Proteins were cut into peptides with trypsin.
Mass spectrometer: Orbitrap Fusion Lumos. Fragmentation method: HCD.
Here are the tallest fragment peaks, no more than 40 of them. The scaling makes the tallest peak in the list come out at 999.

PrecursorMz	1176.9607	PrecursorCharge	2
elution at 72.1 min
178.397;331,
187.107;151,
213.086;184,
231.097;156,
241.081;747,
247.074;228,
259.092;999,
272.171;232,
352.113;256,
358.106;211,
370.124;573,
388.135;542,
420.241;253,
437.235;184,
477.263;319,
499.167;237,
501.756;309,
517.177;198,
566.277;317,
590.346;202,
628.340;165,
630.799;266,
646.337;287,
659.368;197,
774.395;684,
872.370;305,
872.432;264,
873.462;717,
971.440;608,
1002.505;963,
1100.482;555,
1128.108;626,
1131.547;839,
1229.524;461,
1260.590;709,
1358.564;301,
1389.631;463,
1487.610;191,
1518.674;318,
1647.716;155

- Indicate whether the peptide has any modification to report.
  Yes, the following: a TMTpro tag on the N-terminus and phosphorylation on S4.

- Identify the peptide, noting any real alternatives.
  #1 (tmtpro)-GDLS(ph)DVEEEEEEEMDVD - secure

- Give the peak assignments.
  231.097: internal-EE-CO | 241.081: internal-EE-H2O | 247.074: internal-MD | 259.092: internal-EE | 370.124: internal-EEE-H2O | 388.135: internal-EEE | 477.263: b2 | 517.177: internal-EEEE | 590.346: b3 | 659.368: b4-H3PO4 | 774.395: b5-H3PO4 | 872.370: b5 | 873.462: b6-H3PO4 | 971.440: b6 | 1002.505: b7-H3PO4 | 1100.482: b7 | 1131.547: b8-H3PO4 | 1229.524: b8 | 1260.590: b9-H3PO4 | 1358.564: b9 | 1389.631: b10-H3PO4 | 1487.610: b10 | 1518.674: b11-H3PO4 | 1647.716: b12-H3PO4